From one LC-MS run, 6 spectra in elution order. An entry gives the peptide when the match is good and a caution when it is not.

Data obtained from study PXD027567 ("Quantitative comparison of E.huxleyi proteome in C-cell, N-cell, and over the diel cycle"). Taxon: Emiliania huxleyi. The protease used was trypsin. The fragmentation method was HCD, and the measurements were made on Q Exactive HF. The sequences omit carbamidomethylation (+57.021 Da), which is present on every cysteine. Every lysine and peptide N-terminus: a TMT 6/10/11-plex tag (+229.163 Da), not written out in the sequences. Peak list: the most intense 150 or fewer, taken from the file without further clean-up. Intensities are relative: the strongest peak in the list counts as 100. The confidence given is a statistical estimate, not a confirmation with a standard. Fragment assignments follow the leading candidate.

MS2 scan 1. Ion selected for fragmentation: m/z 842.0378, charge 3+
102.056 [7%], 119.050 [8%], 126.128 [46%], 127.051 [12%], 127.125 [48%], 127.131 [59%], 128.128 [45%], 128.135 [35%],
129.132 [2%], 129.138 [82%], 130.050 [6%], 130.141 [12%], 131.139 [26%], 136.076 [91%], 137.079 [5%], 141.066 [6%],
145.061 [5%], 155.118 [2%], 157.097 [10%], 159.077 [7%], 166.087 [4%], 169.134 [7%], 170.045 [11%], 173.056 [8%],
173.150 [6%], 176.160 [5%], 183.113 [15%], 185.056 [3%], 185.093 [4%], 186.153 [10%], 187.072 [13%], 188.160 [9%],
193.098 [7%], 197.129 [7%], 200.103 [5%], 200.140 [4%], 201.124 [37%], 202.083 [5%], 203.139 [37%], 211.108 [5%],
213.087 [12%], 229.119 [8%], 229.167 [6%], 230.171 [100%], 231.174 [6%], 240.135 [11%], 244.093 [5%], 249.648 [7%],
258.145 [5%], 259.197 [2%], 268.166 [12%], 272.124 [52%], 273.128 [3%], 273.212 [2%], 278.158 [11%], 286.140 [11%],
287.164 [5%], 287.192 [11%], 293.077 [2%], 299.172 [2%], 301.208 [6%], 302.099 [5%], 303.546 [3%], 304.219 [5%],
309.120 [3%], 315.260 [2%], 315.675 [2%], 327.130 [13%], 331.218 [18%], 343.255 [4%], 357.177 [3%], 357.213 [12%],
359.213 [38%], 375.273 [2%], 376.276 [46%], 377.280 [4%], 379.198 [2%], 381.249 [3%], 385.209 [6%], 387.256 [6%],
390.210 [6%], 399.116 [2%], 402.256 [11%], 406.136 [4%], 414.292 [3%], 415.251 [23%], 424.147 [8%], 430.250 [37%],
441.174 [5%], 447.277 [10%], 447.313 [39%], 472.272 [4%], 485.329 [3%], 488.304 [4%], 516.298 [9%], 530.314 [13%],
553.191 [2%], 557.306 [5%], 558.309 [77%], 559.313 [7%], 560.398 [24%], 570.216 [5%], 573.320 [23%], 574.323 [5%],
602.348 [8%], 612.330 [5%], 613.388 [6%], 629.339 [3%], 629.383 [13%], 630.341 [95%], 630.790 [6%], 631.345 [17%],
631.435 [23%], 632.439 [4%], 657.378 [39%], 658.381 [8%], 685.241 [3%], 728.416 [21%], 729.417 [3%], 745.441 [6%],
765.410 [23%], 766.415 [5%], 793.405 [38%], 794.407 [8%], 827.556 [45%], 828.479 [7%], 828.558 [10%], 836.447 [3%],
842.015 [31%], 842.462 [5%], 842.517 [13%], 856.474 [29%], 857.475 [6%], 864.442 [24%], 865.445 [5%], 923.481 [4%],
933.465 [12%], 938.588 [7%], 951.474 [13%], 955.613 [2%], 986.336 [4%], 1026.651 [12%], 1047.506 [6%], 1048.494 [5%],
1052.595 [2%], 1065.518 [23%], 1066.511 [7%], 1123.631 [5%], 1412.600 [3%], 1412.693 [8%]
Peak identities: 203.139 y2 | 287.192 b1 | 415.251 b2 | 516.298 b3 | 573.320 b4 | 630.341 b5 | 793.405 b6 | 864.442 b7 | 951.474 b8 | 1065.518 b9 | 357.177 y4-H2O | 612.330 b5-H2O | 933.465 b8-H2O | 1047.506 b9-H2O | 1048.494 b9-NH3 | 259.197 a1 | 387.256 a2 | 488.304 a3 | 602.348 a5 | 765.410 a6 | 836.447 a7 | 923.481 a8 | 272.124 internal VGD | 286.140 internal GEV | 302.099 internal DGE | 327.130 internal NPD | 385.209 internal VGDI | 441.174 internal NPDN | 570.216 internal PDNNE | 685.241 internal PDNNED | 102.056 imm. E | 136.076 imm. Y | 230.171 tag ion | 126.128 reporter ion | 127.125 reporter ion | 127.131 reporter ion | 128.128 reporter ion | 128.135 reporter ion | 129.132 reporter ion | 129.138 reporter ion | 130.141 reporter ion | 131.139 reporter ion | 137.079 imm. Y M+1 | 231.174 tag ion M+1 | 273.128 internal VGD M+1 | 574.323 b4 M+1 | 631.345 b5 M+1 | 766.415 a6 M+1 | 794.407 b6 M+1 | 865.445 b7 M+1 | 1066.511 b9 M+1
Interpretation: GQTGGYASNPDNNEDDGEVGDIA
Estimated confidence: 90%
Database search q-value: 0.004

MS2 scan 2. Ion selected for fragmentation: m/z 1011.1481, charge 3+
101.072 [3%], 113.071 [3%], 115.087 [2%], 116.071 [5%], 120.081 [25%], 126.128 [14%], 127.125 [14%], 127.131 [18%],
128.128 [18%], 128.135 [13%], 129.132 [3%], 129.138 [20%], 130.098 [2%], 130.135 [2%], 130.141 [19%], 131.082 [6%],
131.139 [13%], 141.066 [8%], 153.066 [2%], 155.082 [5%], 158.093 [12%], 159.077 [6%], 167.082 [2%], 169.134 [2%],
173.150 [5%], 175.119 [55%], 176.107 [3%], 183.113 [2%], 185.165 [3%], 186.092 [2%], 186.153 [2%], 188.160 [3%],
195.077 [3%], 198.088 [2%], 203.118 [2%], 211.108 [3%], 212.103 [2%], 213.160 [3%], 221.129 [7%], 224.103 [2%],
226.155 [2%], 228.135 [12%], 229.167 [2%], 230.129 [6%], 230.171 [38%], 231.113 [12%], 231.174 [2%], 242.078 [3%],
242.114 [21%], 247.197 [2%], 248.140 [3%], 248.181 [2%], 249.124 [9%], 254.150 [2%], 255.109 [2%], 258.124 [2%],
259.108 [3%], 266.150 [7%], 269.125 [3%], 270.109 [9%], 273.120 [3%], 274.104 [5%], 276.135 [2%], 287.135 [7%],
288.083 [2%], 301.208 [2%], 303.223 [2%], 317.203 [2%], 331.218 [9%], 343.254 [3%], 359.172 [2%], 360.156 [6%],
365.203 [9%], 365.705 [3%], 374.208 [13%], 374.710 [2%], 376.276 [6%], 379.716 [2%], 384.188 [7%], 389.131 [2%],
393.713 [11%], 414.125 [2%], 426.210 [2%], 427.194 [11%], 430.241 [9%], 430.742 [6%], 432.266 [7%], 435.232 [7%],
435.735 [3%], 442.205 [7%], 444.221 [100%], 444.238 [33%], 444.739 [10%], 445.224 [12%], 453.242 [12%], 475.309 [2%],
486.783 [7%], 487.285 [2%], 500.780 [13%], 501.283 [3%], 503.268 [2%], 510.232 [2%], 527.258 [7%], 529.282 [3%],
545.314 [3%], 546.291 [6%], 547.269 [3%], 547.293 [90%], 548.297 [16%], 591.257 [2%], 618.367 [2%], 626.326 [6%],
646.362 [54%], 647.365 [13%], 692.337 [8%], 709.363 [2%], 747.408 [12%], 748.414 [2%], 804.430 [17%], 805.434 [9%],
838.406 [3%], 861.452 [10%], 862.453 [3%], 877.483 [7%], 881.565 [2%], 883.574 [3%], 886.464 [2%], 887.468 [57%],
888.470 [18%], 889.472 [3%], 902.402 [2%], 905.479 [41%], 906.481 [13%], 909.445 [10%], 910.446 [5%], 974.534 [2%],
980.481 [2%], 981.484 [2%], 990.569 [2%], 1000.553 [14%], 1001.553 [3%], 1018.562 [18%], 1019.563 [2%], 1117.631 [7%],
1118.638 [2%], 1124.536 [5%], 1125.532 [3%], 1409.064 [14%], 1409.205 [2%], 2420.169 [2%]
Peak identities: 175.119 y1 | 444.221 y4 | 591.257 y5 | 331.218 b1 | 432.266 b2 | 547.293 b3 | 646.362 b4 | 747.408 b5 | 804.430 b6 | 905.479 b7 | 1018.562 b8 | 158.093 y1-NH3 | 273.120 y2-NH3 | 426.210 y4-H2O | 427.194 y4-NH3 | 527.258 y5-CH4SO | 626.326 y6-CH4SO | 529.282 b3-H2O | 887.468 b7-H2O | 1000.553 b8-H2O | 303.223 a1 | 618.367 a4 | 877.483 a7 | 990.569 a8 | 131.082 internal TG-CO | 141.066 internal TG-H2O | 155.082 internal PG | 159.077 internal TG | 221.129 internal FT-CO | 231.113 internal FT-H2O | 248.140 internal QF-CO | 249.124 internal FT | 270.109 internal PGD | 274.104 internal TGD | 276.135 internal QF | 287.135 internal GSAA | 288.083 internal GDD | 389.131 internal TGDD | 101.072 imm. Q | 120.081 imm. F | 230.171 tag ion | 126.128 reporter ion | 127.125 reporter ion | 127.131 reporter ion | 128.128 reporter ion | 128.135 reporter ion | 129.132 reporter ion | 129.138 reporter ion | 130.135 reporter ion | 130.141 reporter ion | 131.139 reporter ion | 231.174 tag ion M+1 | 445.224 y4 M+1 | 548.297 b3 M+1 | 647.365 b4 M+1 | 748.414 b5 M+1 | 805.434 b6 M+1 | 888.470 b7-H2O M+1 | 889.472 b7-H2O M+2 | 906.481 b7 M+1 | 1001.553 b8-H2O M+1 | 1019.563 b8 M+1
Interpretation: TTDVTGTIIQFTGDDGSAAEMVM(ox)PGDR isolated at M+1
Estimated confidence: 80%
Other possibilities: TTDVTGTIIQFTGDDGSAAEM(ox)VMPGDR isolated at M+1 (5%)

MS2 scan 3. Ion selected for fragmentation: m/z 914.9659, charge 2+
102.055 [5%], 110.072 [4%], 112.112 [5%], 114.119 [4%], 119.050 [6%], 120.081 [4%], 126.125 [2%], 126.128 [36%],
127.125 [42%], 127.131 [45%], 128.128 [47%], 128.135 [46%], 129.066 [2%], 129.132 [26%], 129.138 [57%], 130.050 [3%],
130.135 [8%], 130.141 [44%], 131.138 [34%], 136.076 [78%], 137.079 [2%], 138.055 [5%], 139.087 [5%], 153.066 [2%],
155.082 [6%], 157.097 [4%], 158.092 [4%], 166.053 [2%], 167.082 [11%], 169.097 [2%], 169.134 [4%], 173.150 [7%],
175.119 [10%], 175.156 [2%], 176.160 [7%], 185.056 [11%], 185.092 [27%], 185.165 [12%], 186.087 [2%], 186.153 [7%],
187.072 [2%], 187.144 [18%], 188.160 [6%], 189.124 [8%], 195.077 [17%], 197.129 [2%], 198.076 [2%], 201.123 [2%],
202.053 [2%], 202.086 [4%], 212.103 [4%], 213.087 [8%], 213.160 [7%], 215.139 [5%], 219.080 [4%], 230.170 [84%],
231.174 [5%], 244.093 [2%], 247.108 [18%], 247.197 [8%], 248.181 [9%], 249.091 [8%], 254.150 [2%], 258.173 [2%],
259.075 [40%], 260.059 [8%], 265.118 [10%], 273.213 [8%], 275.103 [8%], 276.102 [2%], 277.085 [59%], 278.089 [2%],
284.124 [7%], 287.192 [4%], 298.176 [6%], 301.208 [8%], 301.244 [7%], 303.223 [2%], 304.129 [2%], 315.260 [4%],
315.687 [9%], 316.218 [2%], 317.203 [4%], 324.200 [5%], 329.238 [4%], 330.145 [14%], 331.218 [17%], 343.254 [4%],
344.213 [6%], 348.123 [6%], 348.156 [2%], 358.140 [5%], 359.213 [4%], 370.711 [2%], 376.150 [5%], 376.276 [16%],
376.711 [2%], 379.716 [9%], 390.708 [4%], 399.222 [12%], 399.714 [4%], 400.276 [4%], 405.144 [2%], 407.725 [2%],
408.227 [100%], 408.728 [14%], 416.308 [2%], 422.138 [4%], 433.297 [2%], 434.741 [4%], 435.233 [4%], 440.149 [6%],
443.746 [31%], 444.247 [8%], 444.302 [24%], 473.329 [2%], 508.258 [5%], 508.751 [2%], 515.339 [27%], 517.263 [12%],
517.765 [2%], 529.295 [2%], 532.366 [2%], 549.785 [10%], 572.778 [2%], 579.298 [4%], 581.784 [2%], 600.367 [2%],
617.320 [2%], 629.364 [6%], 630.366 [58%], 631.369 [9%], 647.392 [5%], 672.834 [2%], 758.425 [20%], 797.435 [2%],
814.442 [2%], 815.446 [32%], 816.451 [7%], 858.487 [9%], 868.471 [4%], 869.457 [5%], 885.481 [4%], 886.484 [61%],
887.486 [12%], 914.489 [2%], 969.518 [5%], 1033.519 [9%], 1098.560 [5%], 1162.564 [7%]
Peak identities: 189.124 y2 | 331.218 b1 | 444.302 b2 | 515.339 b3 | 630.366 b4 | 758.425 b5 | 815.446 b6 | 886.484 b7 | 1033.519 b8 | 1162.564 b9 | 797.435 b6-H2O | 868.471 b7-H2O | 869.457 b7-NH3 | 969.518 b8-CH4SO | 1098.560 b9-CH4SO | 303.223 a1 | 416.308 a2 | 858.487 a7 | 276.102 internal GAM(ox) | 348.123 internal AM(ox)E | 405.144 internal GAM(ox)E | 422.138 internal M(ox)EY-H2O | 440.149 internal M(ox)EY | 102.055 imm. E | 136.076 imm. Y | 230.170 tag ion | 126.125 reporter ion | 126.128 reporter ion | 127.125 reporter ion | 127.131 reporter ion | 128.128 reporter ion | 128.135 reporter ion | 129.132 reporter ion | 129.138 reporter ion | 130.135 reporter ion | 130.141 reporter ion | 131.138 reporter ion | 137.079 imm. Y M+1 | 231.174 tag ion M+1 | 631.369 b4 M+1 | 816.451 b6 M+1 | 887.486 b7 M+1
Interpretation: TLADQGAM(ox)EYTTIVA
Estimated confidence: 99%
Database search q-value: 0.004

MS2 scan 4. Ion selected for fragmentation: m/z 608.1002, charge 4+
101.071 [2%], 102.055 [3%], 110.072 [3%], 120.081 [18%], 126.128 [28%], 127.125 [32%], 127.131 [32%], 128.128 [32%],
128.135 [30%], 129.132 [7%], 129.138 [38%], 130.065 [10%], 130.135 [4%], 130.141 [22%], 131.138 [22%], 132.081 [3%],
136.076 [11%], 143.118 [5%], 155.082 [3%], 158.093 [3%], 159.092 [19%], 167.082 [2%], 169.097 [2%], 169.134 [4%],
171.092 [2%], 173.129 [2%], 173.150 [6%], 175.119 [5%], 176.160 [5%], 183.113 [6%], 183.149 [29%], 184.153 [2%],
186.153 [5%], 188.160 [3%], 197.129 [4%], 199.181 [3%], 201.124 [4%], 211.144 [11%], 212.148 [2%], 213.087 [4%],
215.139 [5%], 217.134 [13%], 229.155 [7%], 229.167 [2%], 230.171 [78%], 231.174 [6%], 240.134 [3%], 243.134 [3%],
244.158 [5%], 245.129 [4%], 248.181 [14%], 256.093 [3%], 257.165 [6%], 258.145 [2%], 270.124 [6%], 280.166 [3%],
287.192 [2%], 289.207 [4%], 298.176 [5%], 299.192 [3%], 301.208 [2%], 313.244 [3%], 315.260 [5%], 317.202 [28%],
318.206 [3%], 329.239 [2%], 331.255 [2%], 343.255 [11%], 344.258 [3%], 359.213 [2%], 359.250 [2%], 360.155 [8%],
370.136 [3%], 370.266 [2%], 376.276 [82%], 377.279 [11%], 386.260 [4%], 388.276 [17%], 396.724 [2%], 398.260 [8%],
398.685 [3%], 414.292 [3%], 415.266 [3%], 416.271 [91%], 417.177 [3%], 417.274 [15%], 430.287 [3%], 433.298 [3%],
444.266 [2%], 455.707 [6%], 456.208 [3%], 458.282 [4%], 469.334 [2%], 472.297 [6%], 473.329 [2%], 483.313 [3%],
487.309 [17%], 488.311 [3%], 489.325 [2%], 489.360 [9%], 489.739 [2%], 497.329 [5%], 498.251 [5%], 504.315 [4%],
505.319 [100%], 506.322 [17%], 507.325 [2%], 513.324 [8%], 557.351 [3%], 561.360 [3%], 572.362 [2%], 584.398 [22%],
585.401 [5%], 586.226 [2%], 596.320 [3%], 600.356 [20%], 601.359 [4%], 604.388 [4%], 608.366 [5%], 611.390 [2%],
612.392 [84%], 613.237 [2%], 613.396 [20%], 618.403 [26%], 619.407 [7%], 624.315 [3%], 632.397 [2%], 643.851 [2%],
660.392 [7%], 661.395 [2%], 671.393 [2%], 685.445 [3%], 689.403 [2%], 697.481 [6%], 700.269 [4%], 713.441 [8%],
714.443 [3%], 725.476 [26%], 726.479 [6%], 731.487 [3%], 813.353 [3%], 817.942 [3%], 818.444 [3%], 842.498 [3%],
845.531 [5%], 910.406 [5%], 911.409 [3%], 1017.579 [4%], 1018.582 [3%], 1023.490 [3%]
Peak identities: 376.276 y1 | 505.319 y2 | 618.403 y3 | 731.487 y4 | 845.531 y5 | 1017.579 y7 | 317.202 b1 | 416.271 b2 | 513.324 b3 | 612.392 b4 | 725.476 b5 | 359.250 y1-NH3 | 487.309 y2-H2O | 244.158 y2-H2O 2+ | 398.260 b2-H2O | 289.207 a1 | 388.276 a2 | 584.398 a4 | 697.481 a5 | 169.134 internal VP-CO | 173.129 internal LS-CO | 183.113 internal LS-H2O | 183.149 internal LP-CO | 197.129 internal VP | 201.124 internal LS | 211.144 internal LP | 215.139 internal IE-CO | 240.134 internal LSG-H2O | 243.134 internal IE | 258.145 internal LSG | 280.166 internal PLS-H2O | 298.176 internal PLS | 102.055 imm. E | 159.092 imm. W | 230.171 tag ion | 126.128 reporter ion | 127.125 reporter ion | 127.131 reporter ion | 128.128 reporter ion | 128.135 reporter ion | 129.132 reporter ion | 129.138 reporter ion | 130.135 reporter ion | 130.141 reporter ion | 131.138 reporter ion | 184.153 internal LP-CO M+1 | 212.148 internal LP M+1 | 231.174 tag ion M+1 | 318.206 b1 M+1 | 377.279 y1 M+1 | 417.274 b2 M+1 | 488.311 y2-H2O M+1 | 506.322 y2 M+1 | 507.325 y2 M+2 | 585.401 a4 M+1 | 613.396 b4 M+1 | 619.407 y3 M+1 | 726.479 b5 M+1 | 1018.582 y7 M+1
Interpretation: SVPVLPLSGWM(ox)GDNLIEK
Estimated confidence: 80%
Other possibilities: SVPVLPLSGW(ox)MGDNLIEK (5%)

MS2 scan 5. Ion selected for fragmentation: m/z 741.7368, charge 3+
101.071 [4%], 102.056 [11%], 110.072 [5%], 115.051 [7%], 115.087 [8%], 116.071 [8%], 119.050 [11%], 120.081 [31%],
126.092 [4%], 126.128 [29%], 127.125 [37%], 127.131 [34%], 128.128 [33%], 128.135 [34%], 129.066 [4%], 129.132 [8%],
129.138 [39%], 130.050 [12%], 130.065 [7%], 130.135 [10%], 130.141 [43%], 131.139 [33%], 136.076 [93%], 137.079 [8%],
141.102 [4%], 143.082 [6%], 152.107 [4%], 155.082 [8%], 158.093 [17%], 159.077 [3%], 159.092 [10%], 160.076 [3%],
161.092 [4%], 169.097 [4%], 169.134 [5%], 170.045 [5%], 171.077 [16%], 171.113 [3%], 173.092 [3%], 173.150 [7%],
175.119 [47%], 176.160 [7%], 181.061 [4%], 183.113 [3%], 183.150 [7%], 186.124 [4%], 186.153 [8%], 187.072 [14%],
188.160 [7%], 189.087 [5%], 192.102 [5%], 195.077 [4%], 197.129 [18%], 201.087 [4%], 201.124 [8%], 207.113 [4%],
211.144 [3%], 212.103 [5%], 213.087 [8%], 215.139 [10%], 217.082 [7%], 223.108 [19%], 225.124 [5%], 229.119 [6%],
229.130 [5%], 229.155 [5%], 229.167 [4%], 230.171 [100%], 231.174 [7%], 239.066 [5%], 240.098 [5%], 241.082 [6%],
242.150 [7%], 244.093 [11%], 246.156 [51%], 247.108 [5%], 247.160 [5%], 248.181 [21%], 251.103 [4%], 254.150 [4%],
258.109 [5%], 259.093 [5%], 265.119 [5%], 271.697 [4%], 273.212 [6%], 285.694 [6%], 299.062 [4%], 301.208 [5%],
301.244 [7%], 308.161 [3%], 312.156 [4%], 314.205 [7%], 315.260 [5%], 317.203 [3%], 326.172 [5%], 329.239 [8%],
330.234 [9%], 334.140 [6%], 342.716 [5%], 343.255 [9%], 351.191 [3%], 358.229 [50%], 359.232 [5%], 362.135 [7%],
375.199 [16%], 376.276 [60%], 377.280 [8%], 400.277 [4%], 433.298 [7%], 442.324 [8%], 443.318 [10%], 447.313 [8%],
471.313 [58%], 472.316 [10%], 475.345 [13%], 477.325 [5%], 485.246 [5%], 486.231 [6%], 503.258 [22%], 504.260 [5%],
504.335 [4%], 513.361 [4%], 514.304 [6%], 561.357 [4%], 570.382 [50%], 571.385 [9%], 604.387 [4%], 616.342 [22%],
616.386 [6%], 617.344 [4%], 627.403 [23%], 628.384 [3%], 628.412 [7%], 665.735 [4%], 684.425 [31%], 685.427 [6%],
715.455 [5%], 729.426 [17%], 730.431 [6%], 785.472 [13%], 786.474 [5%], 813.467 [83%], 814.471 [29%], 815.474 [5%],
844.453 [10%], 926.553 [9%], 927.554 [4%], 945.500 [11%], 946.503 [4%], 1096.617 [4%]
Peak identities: 175.119 y1 | 246.156 y2 | 375.199 y3 | 503.258 y4 | 616.342 y5 | 729.426 y6 | 844.453 y7 | 945.500 y8 | 358.229 b1 | 471.313 b2 | 570.382 b3 | 627.403 b4 | 684.425 b5 | 813.467 b6 | 926.553 b7 | 158.093 y1-NH3 | 229.130 y2-NH3 | 485.246 y4-H2O | 486.231 y4-NH3 | 1096.617 b9-H2O | 330.234 a1 | 443.318 a2 | 785.472 a6 | 115.051 internal GG | 159.077 internal GE-CO | 161.092 internal TS-CO | 171.077 internal TS-H2O | 173.092 internal EA-CO | 187.072 internal GE | 189.087 internal TS | 197.129 internal IT-H2O | 201.087 internal EA | 201.124 internal DL-CO | 215.139 internal IT | 217.082 internal TD | 223.108 internal SY-CO | 229.119 internal DL | 240.098 internal QE-H2O | 242.150 internal LQ | 244.093 internal GGE | 247.108 internal YT-H2O | 251.103 internal SY | 258.109 internal QE | 265.119 internal YT | 101.071 imm. Q | 102.056 imm. E | 136.076 imm. Y | 230.171 tag ion | 126.128 reporter ion | 127.125 reporter ion | 127.131 reporter ion | 128.128 reporter ion | 128.135 reporter ion | 129.132 reporter ion | 129.138 reporter ion | 130.135 reporter ion | 130.141 reporter ion | 131.139 reporter ion | 137.079 imm. Y M+1 | 231.174 tag ion M+1 | 247.160 y2 M+1 | 359.232 b1 M+1 | 472.316 b2 M+1 | 504.260 y4 M+1 | 571.385 b3 M+1 | 617.344 y5 M+1 | 628.412 b4 M+1 | 685.427 b5 M+1 | 730.431 y6 M+1 | 786.474 a6 M+1 | 814.471 b6 M+1 | 815.474 b6 M+2 | 927.554 b7 M+1 | 946.503 y8 M+1
Interpretation: QIVGGEITSYTDLLQEAR isolated at M+1
Estimated confidence: 99%
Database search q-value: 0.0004

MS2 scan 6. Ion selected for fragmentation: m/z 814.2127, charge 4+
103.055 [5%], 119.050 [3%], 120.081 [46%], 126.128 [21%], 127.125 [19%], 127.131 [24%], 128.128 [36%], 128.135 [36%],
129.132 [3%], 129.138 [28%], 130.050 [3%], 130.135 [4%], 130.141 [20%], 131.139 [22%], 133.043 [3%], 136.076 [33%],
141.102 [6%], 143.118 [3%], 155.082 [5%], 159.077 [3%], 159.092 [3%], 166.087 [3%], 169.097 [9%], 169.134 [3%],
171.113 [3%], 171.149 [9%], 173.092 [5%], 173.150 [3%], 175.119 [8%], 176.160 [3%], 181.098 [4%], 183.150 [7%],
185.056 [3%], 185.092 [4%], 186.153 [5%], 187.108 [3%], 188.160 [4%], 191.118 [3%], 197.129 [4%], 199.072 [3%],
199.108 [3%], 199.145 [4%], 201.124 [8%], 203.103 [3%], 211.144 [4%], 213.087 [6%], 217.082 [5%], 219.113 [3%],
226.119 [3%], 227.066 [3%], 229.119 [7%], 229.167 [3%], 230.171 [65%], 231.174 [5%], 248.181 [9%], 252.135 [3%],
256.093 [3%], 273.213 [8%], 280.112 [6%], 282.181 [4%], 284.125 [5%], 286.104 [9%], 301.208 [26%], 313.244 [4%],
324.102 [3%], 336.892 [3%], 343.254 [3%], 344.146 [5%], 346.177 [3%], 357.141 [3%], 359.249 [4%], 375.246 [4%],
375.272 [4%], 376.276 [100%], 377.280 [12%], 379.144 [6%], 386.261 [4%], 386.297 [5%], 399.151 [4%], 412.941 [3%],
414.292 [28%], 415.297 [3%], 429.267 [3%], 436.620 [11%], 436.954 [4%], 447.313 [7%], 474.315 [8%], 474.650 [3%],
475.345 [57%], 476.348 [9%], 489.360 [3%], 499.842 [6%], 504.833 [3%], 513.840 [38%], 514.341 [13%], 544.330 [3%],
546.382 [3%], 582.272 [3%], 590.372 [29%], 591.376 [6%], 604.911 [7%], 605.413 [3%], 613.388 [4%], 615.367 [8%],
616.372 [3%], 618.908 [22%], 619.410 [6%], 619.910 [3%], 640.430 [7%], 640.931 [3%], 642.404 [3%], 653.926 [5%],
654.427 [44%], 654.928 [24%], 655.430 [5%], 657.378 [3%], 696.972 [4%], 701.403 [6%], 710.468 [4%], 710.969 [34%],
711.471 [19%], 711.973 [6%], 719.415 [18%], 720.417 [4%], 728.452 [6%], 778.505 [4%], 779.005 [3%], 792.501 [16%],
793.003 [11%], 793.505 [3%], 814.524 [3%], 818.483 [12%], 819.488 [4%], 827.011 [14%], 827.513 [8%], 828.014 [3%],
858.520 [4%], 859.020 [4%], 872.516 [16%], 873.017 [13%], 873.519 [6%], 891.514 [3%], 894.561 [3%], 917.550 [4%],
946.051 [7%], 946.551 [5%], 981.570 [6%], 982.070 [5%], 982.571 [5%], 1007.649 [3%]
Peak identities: 376.276 y1 | 475.345 y2 | 590.372 y3 | 719.415 y4 | 818.483 y5 | 917.550 y6 | 301.208 b1 | 414.292 b2 | 513.840 b6 2+ | 618.908 b8 2+ | 654.427 b9 2+ | 710.969 b10 2+ | 792.501 b11 2+ | 872.516 b12 2+ | 946.051 b13 2+ | 981.570 b14 2+ | 359.249 y1-NH3 | 701.403 y4-H2O | 504.833 b6-H2O 2+ | 273.213 a1 | 386.297 a2 | 143.118 internal AV-CO | 155.082 internal AT-H2O | 159.077 internal TG | 171.113 internal AV | 171.149 internal VV-CO | 173.092 internal AT | 181.098 internal PT-H2O | 183.150 internal LP-CO | 191.118 internal FA-CO | 199.072 internal TD-H2O | 199.108 internal PT | 199.145 internal VV | 201.124 internal VE-CO | 211.144 internal LP | 217.082 internal TD | 219.113 internal FA | 229.119 internal VE | 282.181 internal PLA | 324.102 internal YC | 344.146 internal VED | 379.144 internal CFA | 613.388 internal PTGK | 120.081 imm. F | 133.043 imm. C(cam) | 136.076 imm. Y | 230.171 tag ion | 126.128 reporter ion | 127.125 reporter ion | 127.131 reporter ion | 128.128 reporter ion | 128.135 reporter ion | 129.132 reporter ion | 129.138 reporter ion | 130.135 reporter ion | 130.141 reporter ion | 131.139 reporter ion | 231.174 tag ion M+1 | 377.280 y1 M+1 | 415.297 b2 M+1 | 476.348 y2 M+1 | 514.341 b6 2+ M+1 | 591.376 y3 M+1 | 619.410 b8 2+ M+1 | 619.910 b8 2+ M+2 | 654.928 b9 2+ M+1 | 655.430 b9 2+ M+2 | 711.471 b10 2+ M+1 | 711.973 b10 2+ M+2 | 720.417 y4 M+1 | 793.003 b11 2+ M+1 | 793.505 b11 2+ M+2 | 819.488 y5 M+1 | 873.017 b12 2+ M+1 | 873.519 b12 2+ M+2 | 946.551 b13 2+ M+1 | 982.070 b14 2+ M+1 | 982.571 b14 2+ M+2
Interpretation: ALPTGKPLALYCFATDSAVVEDVK isolated at M+1
Estimated confidence: 99%
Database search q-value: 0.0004